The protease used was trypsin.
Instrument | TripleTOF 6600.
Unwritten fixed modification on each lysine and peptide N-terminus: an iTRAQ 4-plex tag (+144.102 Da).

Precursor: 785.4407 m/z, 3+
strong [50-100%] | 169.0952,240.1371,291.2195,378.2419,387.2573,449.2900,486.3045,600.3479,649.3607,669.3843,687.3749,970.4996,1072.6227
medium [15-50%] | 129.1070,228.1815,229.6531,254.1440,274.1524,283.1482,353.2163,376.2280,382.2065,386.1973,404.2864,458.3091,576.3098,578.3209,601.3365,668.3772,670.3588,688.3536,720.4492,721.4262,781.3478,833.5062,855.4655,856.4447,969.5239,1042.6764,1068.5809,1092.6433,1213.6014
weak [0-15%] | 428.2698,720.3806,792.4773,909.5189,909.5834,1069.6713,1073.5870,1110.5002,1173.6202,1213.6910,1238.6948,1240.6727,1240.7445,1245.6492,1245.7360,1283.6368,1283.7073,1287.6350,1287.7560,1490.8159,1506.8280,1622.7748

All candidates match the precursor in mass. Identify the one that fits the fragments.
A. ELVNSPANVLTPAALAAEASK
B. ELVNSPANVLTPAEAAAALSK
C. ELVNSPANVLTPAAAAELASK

ELVNSPANVLTPAALAAEASK, option A.

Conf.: high
Interpreted peaks: int PA at 169.0952, int PAA at 240.1371, b1 at 274.1524, y1 at 291.2195, int PAAL at 353.2163, y2 at 378.2419, int PANV at 382.2065, y3 at 449.2900, a3 at 458.3091, b3 at 486.3045, y4 at 578.3209, b4 at 600.3479, y5 at 649.3607, b5-H2O at 669.3843, b5-NH3 at 670.3588, b5 at 687.3749, y6 at 720.3806, y7 at 833.5062, b7 at 855.4655, b8 at 969.5239, b9 at 1068.5809, y10 at 1072.6227, y11 at 1173.6202